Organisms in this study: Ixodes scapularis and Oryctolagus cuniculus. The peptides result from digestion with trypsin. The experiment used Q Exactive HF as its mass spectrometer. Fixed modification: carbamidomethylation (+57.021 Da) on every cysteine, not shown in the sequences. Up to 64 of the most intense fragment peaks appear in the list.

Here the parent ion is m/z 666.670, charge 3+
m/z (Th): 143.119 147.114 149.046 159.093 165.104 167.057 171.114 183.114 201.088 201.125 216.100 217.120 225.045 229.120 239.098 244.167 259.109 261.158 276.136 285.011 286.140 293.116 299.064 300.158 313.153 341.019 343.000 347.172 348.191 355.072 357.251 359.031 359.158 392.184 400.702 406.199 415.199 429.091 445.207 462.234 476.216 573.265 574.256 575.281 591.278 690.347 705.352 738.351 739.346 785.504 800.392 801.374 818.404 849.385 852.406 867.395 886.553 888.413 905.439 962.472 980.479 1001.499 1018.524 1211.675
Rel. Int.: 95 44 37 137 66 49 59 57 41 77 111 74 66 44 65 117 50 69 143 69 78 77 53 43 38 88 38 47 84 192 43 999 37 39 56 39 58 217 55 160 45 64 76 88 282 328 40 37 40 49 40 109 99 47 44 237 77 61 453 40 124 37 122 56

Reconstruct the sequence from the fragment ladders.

Given a precursor m/z of 666.670 and a charge of 3+, the neutral mass equals 1996.988 Da.

We read the y series from the C-terminus, starting from water plus a proton (19.018):
y1 147.114: +128.096 = K
y2 261.158: +114.044 = N
y3 348.191: +87.033 = S
y4 462.234: +114.043 = N
y5 591.278: +129.044 = E
y6 690.347: +99.069 = V
y7 818.404: +128.057 = Q
y8 905.439: +87.035 = S
y9 1018.524: +113.085 = L/I
From the last y ion to the intact peptide (MH+): 979.47 = a stretch of undetermined residues

Reading the b ions from the N-terminus, with a proton (1.007) as the start:
b2 276.136: +275.129 = a gap that could be F + Q, or K + M(+15.99)
b3 347.172: +71.036 = A
b4 476.216: +129.044 = E
b5 575.281: +99.065 = V
b6 738.351: +163.070 = Y
b7 867.395: +129.044 = E
b8 980.479: +113.084 = L/I

Result: {275.129}AEVYELLSQVENSNK, incomplete where a mass is shown. Read L as L or I.

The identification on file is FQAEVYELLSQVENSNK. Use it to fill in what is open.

FQ weighs 275.127, for the gap of 275.129.
Peptide mass: 1996.974 Da (calculated).

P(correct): 0.99
Matched peaks: y1 147.114, internal LS-H2O 183.114, internal AE 201.088, internal LS 201.125, internal SQ 216.100, internal EV 229.120, b2-NH3 259.109, y2 261.158, b2 276.136, internal YE 293.116, internal AEV 300.158, b3 347.172, y3 348.191, internal EVY 392.184, y7-H2O++ 400.702, internal YEL 406.199, y4-NH3 445.207, y4 462.234, b4 476.216, y5-H2O 573.265, y5-NH3 574.256, b5 575.281, y5 591.278, y6 690.347, b6 738.351, y7-H2O 800.392, y7-NH3 801.374, y7 818.404, b7-H2O 849.385, b7 867.395, y8-NH3 888.413, y8 905.439, b8-H2O 962.472, b8 980.479, y9-NH3 1001.499, y9 1018.524